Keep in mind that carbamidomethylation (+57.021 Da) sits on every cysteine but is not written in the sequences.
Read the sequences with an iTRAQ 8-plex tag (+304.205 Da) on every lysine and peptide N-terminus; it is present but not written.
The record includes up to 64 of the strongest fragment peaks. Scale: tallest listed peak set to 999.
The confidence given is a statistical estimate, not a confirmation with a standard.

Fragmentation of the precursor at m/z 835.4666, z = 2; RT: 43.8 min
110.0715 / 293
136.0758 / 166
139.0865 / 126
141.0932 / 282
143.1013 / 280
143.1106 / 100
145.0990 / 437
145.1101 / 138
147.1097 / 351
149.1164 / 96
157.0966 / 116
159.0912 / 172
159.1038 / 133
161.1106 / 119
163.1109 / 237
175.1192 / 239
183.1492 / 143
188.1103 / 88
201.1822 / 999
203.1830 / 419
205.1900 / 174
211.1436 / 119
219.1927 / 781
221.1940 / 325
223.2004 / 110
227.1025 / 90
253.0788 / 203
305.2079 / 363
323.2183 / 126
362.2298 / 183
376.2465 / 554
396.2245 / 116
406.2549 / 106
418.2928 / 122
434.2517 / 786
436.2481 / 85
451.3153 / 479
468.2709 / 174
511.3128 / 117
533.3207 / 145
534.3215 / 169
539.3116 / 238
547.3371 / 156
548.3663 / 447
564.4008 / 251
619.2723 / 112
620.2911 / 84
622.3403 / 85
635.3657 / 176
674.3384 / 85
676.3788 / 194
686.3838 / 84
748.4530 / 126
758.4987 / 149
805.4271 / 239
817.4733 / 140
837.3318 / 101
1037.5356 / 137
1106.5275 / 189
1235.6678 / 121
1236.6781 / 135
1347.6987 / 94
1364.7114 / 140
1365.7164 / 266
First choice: ELEEWDLK (98%)
Modifications: only the fixed ones | Explained intensity: 19% | Backbone bonds with an ion: 6 of 7 | Observed mass: 1668.919 Da
Annotation:
110.0715 / 293 unknown
136.0758 / 166 unknown
139.0865 / 126 unknown
141.0932 / 282 unknown
143.1013 / 280 unknown
143.1106 / 100 unknown
145.0990 / 437 unknown
145.1101 / 138 unknown
147.1097 / 351 unknown
149.1164 / 96 unknown
157.0966 / 116 unknown
159.0912 / 172 imm(W)
159.1038 / 133 unknown
161.1106 / 119 unknown
163.1109 / 237 unknown
175.1192 / 239 unknown
183.1492 / 143 unknown
188.1103 / 88 unknown
201.1822 / 999 unknown
203.1830 / 419 unknown
205.1900 / 174 unknown
211.1436 / 119 unknown
219.1927 / 781 unknown
221.1940 / 325 unknown
223.2004 / 110 unknown
227.1025 / 90 unknown
253.0788 / 203 unknown
305.2079 / 363 unknown
323.2183 / 126 unknown
362.2298 / 183 unknown
376.2465 / 554 unknown
396.2245 / 116 unknown
406.2549 / 106 a1
418.2928 / 122 unknown
434.2517 / 786 b1
436.2481 / 85 unknown
451.3153 / 479 y1
468.2709 / 174 unknown
511.3128 / 117 unknown
533.3207 / 145 unknown
534.3215 / 169 unknown
539.3116 / 238 unknown
547.3371 / 156 b2
548.3663 / 447 unknown
564.4008 / 251 y2
619.2723 / 112 unknown
620.2911 / 84 unknown
622.3403 / 85 unknown
635.3657 / 176 unknown
674.3384 / 85 unknown
676.3788 / 194 b3
686.3838 / 84 unknown
748.4530 / 126 unknown
758.4987 / 149 unknown
805.4271 / 239 b4
817.4733 / 140 unknown
837.3318 / 101 unknown
1037.5356 / 137 unknown
1106.5275 / 189 b6
1235.6678 / 121 unknown
1236.6781 / 135 y7
1347.6987 / 94 unknown
1364.7114 / 140 unknown
1365.7164 / 266 unknown

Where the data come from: The sample derives from Penaeus vannamei. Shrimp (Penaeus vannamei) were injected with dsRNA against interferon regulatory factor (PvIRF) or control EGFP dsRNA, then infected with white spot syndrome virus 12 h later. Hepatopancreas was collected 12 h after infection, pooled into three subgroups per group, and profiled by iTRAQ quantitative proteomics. Sample details: material: hepatopancreas; treatment: white spot syndrome virus infection; time: 12 h post infection. Enzyme: trypsin. Instrument used: Q Exactive HF.